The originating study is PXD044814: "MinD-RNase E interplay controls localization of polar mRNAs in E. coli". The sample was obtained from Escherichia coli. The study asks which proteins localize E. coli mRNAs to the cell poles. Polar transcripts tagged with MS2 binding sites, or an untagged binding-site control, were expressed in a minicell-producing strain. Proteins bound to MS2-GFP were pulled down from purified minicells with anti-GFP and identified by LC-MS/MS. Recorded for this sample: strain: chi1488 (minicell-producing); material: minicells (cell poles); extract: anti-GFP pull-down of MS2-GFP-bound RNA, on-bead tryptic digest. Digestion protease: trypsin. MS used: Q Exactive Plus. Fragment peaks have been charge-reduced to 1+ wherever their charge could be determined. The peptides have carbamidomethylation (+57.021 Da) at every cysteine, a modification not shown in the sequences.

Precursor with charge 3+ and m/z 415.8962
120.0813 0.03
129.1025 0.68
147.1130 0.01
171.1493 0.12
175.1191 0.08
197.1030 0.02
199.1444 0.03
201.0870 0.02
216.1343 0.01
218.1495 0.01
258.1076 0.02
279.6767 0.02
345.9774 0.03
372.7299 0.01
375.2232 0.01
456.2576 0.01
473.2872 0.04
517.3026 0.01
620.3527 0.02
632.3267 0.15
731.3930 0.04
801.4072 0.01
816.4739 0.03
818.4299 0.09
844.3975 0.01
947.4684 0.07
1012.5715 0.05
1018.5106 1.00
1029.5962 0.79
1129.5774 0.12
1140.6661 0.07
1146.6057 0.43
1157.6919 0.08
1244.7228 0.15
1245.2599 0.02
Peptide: VKAEMENLRR, confident, 99%
Bond coverage: 6 of 9
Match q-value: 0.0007
Taxon: Escherichia coli
Observed mass: 1244.667 Da
Residues the ladder does not order: M5-E6, N7-R9
Assigned peaks:
175.1191: y1 +R
279.6767: y4++ +NLR
818.4299: y6 +ME
947.4684: y7 +E
1018.5106: y8 +A
1146.6057: y9 +K
801.4072: y6-NH3
1129.5774: y9-NH3
201.0870: int AE